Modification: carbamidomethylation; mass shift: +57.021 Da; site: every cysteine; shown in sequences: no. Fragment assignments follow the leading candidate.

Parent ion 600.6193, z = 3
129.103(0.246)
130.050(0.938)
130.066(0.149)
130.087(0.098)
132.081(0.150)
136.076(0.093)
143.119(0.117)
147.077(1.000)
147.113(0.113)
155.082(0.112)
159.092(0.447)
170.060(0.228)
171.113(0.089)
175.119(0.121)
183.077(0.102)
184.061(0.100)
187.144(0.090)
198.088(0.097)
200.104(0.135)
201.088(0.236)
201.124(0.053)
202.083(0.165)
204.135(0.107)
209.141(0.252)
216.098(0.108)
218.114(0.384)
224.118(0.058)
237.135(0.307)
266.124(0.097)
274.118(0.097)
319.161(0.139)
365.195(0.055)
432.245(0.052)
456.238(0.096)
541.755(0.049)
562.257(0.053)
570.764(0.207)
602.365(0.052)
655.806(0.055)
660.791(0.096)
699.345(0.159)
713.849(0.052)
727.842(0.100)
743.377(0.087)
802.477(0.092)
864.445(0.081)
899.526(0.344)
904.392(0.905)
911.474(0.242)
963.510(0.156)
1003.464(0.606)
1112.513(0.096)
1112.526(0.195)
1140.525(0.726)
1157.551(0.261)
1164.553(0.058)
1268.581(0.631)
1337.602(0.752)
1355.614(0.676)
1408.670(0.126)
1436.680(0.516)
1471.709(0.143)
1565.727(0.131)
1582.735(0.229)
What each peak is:
mz,ion
147.077,y1
218.114,y2
274.118,b2
904.392,b7
1003.464,b8
1140.525,b9
570.764,b9++
1268.581,b10
1355.614,b11
727.842,b12++
1582.735,b13
130.050,y1-NH3
200.104,y2-H2O
201.088,y2-NH3
562.257,b9-NH3++
1337.602,b11-H2O
1436.680,b12-H2O
1565.727,b13-NH3
1112.526,a9
198.088,internal-QS-H2O
209.141,internal-VH-CO
216.098,internal-QS
237.135,internal-VH
266.124,internal-HQ
365.195,internal-VHQ
159.092,W immonium
Match: WSFPRDDVHQSVQAQ
Est. probability: 99%
Modifications: none; Calculated mass: 1798.8387 Da; Mass error: -1.5 ppm; Intensity explained: 68%; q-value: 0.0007; Neutral mass: 1798.836 Da; Peptide ends: one end was not made by the enzyme; Stretches of unproven order: W1-S2, F3-D7

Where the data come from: The sample is from Verticillium dahliae JR2. Conditions of this sample: strain: JR2; material: mycelium; medium: potato dextrose medium; time: 72 h growth; extract: GFP-Trap affinity pull-down. Protease for the digest: trypsin. These spectra were measured on Q Exactive HF. Fragment m/z values are singly charged equivalents where a charge could be assigned, and as recorded otherwise.